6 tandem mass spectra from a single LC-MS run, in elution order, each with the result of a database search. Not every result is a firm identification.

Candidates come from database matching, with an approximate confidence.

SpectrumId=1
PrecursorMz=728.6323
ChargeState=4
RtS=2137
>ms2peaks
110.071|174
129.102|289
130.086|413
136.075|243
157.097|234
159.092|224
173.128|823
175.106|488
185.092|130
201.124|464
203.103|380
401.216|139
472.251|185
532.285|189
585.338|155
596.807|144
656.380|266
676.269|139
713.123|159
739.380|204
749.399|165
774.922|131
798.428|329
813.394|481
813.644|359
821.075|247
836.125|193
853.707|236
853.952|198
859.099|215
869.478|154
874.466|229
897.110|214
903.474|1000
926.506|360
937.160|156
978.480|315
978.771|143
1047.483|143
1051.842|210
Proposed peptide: TTSDLFLLRSDAIAVDEHGNVALAPER picked at isotope +1 (confidence 0.99)
PTMs: none
Explained intensity: 46%
Source protein: UTP--glucose-1-phosphate uridylyltransferase (Amuc_1741, B2UMK3)
Position in protein: 363-389
Measured neutral mass: 2910.500 Da (M+1 peak)
Stretches of unproven order: L7-I13, A14-D16, N20-V21, P25-R27
Peak labels:
mz,ion
401.216,y3 +PER
472.251,y4 +A
585.338,y5 +L
656.380,y6 +A
869.478,y8 +NV
926.506,y9 +G
532.285,y10++ +H
596.807,y11++ +E
739.380,y14++ +AVD
749.399,y21+++
798.428,y22+++ +F
836.125,y23+++ +L
874.466,y24+++ +D
903.474,y25+++ +S
937.160,y26+++ +T
203.103,b2 +TT
185.092,b2-H2O
175.106,a2
110.071,immonium H

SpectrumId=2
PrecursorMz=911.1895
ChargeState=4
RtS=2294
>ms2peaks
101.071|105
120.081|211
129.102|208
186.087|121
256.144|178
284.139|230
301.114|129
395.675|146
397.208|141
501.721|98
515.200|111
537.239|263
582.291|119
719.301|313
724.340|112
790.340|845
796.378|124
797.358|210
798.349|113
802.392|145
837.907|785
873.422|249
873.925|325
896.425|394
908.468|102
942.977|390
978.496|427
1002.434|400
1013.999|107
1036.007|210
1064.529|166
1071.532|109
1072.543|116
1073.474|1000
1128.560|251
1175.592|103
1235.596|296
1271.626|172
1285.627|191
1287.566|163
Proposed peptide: RDGYGTFVPCLHTVGAPLADGQVDVPWPC[Propionamide]NEEK (confidence 0.35)
Measured neutral mass: 3640.729 Da
Peak labels:
mz,ion
790.340,y6
395.675,y6++
1073.474,y8 +PW
537.239,y8++
1287.566,y10 +DV
797.358,b7
896.425,b8 +V
724.340,b13++
802.392,b15++ +VG
837.907,b16++ +A
942.977,b18++ +PL
978.496,b19++ +A
1036.007,b20++ +D
1064.529,b21++ +G
1128.560,b22++ +Q
1235.596,b24++ +VD
129.102,y1-H2O
186.087,internal GQ
256.144,internal PW-CO
284.139,internal PW
301.114,internal DGQ
397.208,internal PLAD
582.291,internal PLADGQ
101.071,immonium Q
120.081,immonium F

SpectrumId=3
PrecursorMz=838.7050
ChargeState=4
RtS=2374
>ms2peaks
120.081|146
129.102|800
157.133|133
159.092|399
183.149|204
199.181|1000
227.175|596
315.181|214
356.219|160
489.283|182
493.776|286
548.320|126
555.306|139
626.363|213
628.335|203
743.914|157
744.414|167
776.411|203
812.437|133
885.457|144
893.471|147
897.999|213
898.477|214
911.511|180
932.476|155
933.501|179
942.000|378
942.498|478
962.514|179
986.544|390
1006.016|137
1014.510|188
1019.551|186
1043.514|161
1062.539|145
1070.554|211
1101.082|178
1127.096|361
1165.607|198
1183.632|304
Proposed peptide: LLEQAALSC[Propionamide]PVKHSLHPDIEIPITWKWVG (confidence 0.30)
Measured neutral mass: 3350.791 Da
Peak labels:
mz,ion
489.283,y4
776.411,y6 +TW
986.544,y8 +PI
493.776,y8++
227.175,b2 +LL
356.219,b3 +E
555.306,b5 +QA
1006.016,b18++
1127.096,b20++ +IE
1183.632,b21++ +I
199.181,a2
315.181,internal WK
626.363,internal PITWK
159.092,immonium W

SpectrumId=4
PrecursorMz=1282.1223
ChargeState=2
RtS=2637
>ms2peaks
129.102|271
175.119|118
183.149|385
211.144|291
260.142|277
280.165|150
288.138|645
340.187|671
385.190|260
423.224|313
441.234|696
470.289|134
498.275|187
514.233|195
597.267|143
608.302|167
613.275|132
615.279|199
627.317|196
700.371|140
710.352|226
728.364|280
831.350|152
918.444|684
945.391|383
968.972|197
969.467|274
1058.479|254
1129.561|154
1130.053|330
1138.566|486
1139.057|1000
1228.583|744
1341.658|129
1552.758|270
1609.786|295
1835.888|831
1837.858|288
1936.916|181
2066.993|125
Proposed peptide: IC[Propionamide]PIETPEGPNIGLINSMCTYAR (confidence 0.75)
Measured neutral mass: 2562.230 Da
Peak labels:
mz,ion
175.119,y1 +R
613.275,y5
831.350,y7 +SM
945.391,y8 +N
1058.479,y9 +I
1228.583,y11 +GL
1341.658,y12 +I
1552.758,y14 +PN
1609.786,y15 +G
1835.888,y17 +PE
918.444,y17++
1936.916,y18 +T
968.972,y18++
1138.566,y21++ +PIE
288.138,b2 +IC[Propionamide]
385.190,b3 +P
498.275,b4 +I
627.317,b5 +E
728.364,b6 +T
1129.561,y21-H2O++
1130.053,y21-NH3++
710.352,b6-H2O
260.142,a2
700.371,a6
183.149,internal PI-CO
211.144,internal PI
340.187,internal PIE
441.234,internal PIET
514.233,internal C[Propionamide]PIE
608.302,internal PEGPNI
969.467,y18++ isotope

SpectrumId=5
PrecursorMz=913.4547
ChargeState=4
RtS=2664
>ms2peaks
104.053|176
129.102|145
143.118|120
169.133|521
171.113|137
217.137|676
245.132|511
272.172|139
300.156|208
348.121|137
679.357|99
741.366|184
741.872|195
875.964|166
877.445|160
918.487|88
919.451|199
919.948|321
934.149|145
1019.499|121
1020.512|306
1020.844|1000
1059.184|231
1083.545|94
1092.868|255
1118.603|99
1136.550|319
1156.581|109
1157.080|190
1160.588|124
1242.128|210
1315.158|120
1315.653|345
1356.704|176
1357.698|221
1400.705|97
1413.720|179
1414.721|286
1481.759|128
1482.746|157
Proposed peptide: LMMTDPYGIFGIFKAQPMQPEHAEWLAAC[Propionamide]RK (confidence 0.35)
Measured neutral mass: 3649.790 Da
Peak labels:
mz,ion
918.487,y7
1481.759,y12
741.366,y12++
919.451,y15++ +PMQ
1156.581,y19++
1315.158,y22++ +FGI
1020.512,y26+++
245.132,b2 +LM
129.102,y1-H2O
217.137,a2
348.121,internal MTD
104.053,immonium M
741.872,y12++ isotope
919.948,y15++ isotope
1020.844,y26+++ isotope
1157.080,y19++ isotope
1315.653,y22++ isotope

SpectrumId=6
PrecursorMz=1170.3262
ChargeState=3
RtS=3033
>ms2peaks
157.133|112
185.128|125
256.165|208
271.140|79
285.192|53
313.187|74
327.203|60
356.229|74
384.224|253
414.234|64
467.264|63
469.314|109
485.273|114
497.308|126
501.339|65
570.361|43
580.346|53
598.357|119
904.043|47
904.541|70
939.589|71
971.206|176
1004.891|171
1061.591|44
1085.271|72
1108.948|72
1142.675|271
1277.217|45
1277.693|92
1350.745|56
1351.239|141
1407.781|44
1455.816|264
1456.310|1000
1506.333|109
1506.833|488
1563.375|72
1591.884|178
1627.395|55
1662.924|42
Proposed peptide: none found
Measured neutral mass: 3507.957 Da

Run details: Source species: Akkermansia muciniphila ATCC BAA-835. Sample conditions: strain: MucT (ATCC BAA-835); material: cells; medium: basal medium; treatment: vehicle control; time: 12 h. Digestion enzyme: trypsin. Instrument used: Orbitrap Exploris 480. Fragmentation used: HCD.